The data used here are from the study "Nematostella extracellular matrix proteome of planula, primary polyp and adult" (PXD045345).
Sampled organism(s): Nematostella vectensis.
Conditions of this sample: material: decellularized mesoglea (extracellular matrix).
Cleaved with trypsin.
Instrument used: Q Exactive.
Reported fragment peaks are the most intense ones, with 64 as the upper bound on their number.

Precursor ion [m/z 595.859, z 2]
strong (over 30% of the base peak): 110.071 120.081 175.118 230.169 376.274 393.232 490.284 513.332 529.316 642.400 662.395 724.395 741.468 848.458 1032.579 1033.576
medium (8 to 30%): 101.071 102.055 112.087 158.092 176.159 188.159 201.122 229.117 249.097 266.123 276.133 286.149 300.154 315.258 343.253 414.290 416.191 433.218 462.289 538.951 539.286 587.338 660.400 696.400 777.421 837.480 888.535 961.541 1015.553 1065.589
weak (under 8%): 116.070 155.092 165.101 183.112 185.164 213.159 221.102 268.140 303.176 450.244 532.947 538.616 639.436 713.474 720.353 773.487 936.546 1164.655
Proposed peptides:
1) [+229.1629]-IADIVFQR - confident
Calculated monoisotopic mass: 1189.7022 Da; Matched intensity: 47%; Backbone bonds with an ion: 7 of 7; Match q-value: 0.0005; Protein match: Protein CLP1 homolog (v1g236308, A7RG82); Location: 210-217; Organism: Nematostella vectensis; Observed mass: 1189.703 Da; Stretches of unproven order: none
Fragment annotation:
- imm. Q, 101.071
- imm. R-NH3, 112.087
- imm. F, 120.081
- y1-NH3, 158.092
- y1, 175.118
- cleaved tag, 230.169
- y2-NH3, 286.149
- internal ADI, 300.154
- y2, 303.176
- a1, 315.258
- b1, 343.253
- b2, 414.290
- y3-NH3, 433.218
- y3, 450.244
- b3, 529.316
- prec-NH3^2, 587.338
- b4, 642.400
- y5, 662.395
- a5, 713.474
- b5, 741.468
- y6, 777.421
- y7, 848.458
- b6, 888.535